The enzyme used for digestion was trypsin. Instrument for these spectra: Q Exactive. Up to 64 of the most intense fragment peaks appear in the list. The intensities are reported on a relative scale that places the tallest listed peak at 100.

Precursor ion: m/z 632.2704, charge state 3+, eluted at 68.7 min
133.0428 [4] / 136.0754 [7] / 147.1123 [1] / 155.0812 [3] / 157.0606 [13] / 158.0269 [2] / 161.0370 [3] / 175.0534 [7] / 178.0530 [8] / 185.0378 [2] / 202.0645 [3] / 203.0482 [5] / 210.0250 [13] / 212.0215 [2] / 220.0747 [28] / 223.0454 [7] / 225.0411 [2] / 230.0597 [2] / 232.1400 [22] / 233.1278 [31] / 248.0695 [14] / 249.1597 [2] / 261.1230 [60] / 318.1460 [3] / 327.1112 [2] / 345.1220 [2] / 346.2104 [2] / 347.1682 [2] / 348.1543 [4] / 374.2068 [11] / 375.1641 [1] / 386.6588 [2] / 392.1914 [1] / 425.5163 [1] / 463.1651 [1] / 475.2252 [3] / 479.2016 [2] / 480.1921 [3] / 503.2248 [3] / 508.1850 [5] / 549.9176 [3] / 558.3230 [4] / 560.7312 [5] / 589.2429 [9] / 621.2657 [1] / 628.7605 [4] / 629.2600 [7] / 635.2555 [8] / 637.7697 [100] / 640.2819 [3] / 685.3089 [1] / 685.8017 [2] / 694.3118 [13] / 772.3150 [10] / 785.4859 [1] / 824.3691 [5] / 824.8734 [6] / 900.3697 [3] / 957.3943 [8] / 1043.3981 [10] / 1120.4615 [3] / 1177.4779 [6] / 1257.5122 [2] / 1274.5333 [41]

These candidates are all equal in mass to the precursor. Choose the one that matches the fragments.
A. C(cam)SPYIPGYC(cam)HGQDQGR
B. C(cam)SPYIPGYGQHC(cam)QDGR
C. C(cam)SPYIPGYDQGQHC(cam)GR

B, C(cam)SPYIPGYGQHC(cam)QDGR. Ion types: b and y; matched: 16 for A, 21 for B and 15 for C.

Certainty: confident, 99%
Peak identities:
- 637.77: y11²⁺
- 261.12: int(PY)
- 1274.53: y11
- 233.13: int(PY-CO)
- 220.07: a2
- 232.14: y2
- 248.07: b2
- 694.31: y12²⁺
- 374.21: int(PYI)
- 772.32: y6
- 589.24: y10²⁺
- 957.39: y8
- 635.26: y5
- 136.08: Y immonium
- 629.26: y11-NH3²⁺
- 1177.48: y10
- 824.87: y14²⁺ 13C
- 560.73: y9²⁺
- 508.19: b4
- 824.37: y14²⁺
- 133.04: a1
- 628.76: y11-H2O²⁺
- 348.15: int(SPY)
- 549.92: y14³⁺
- 480.19: a4
- 640.28: int(PGYGQH)
- 155.08: int(PG)
- 503.22: int(PGYGQ)
- 900.37: y7
- 475.23: y4
- 1120.46: y9
- 318.15: int(PGY)
- 230.06: b2-H2O
- 386.66: y6²⁺
- 345.12: b3
- 327.11: b3-H2O
- 479.20: y8²⁺
- 347.17: y3
- 1257.51: y11-NH3
- 685.80: y12-NH3²⁺
- 685.31: y12-H2O²⁺
- 375.16: int(PGYG)
- 621.27: b5